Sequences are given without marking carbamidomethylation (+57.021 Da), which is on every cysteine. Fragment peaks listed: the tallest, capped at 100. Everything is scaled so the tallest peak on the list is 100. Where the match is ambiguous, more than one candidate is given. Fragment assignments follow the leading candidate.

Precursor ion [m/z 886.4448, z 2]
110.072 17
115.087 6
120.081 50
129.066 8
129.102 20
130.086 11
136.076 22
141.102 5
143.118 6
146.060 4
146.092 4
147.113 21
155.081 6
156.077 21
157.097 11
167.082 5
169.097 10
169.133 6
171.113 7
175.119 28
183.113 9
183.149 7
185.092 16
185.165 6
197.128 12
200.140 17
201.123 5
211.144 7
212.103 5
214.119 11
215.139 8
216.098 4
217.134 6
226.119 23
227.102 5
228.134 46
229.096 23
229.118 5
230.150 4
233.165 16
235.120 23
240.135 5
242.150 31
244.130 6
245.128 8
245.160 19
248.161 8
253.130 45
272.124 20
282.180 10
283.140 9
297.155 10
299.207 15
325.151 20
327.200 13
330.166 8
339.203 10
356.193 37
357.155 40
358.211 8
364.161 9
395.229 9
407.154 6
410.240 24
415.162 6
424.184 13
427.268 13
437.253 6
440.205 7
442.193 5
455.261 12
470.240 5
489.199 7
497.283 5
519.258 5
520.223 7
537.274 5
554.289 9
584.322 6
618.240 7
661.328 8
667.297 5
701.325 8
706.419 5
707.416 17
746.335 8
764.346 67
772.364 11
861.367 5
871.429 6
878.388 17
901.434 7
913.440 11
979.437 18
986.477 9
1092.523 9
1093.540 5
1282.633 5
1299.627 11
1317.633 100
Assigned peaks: 147.113 y1 +K, 520.223 y4 +DEE, 667.297 y5 +F, 764.346 y6 +P, 878.388 y7 +N, 979.437 y8 +T, 1092.523 y9 +L, 1317.633 y11 +PQ, 228.134 b3 +GGL, 356.193 b4 +Q, 455.261 b5 +V, 129.102 y1-H2O, 130.086 y1-NH3, 746.335 y6-H2O, 861.367 y7-NH3, 1299.627 y11-H2O, 437.253 b5-H2O, 200.140 a3, 427.268 a5, 339.203 int PQL, 489.199 int PFDE, 554.289 int PQLTN, 618.240 int PFDEE, 120.081 imm. F
Peptide matches:
1. GGLQVPQLTNPFDEEK, probability 99%
Modifications: none; Chemical formula: C78H122N20O27; Calculated monoisotopic mass: 1770.8788 Da; Precursor error: -2.1 ppm; Cleavages seen: 10 of 15; Measured neutral mass: 1770.875 Da; Order not shown by the fragments: G1-L3, P6-Q7, D13-E15

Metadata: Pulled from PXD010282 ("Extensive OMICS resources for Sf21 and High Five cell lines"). Organisms in this study: Spodoptera frugiperda and Trichoplusia ni. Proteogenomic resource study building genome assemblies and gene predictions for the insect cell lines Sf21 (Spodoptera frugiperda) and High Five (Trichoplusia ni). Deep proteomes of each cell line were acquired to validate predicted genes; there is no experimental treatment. The sample: strain: Sf21; material: cells; extract: tryptic peptides, high pH reversed-phase prefractionated; method: MaxQuant Andromeda peak list, HCD FTMS. Enzyme used for proteolysis: trypsin. Multiply charged fragments may be listed at their singly charged m/z, since the data were charge-deconvoluted.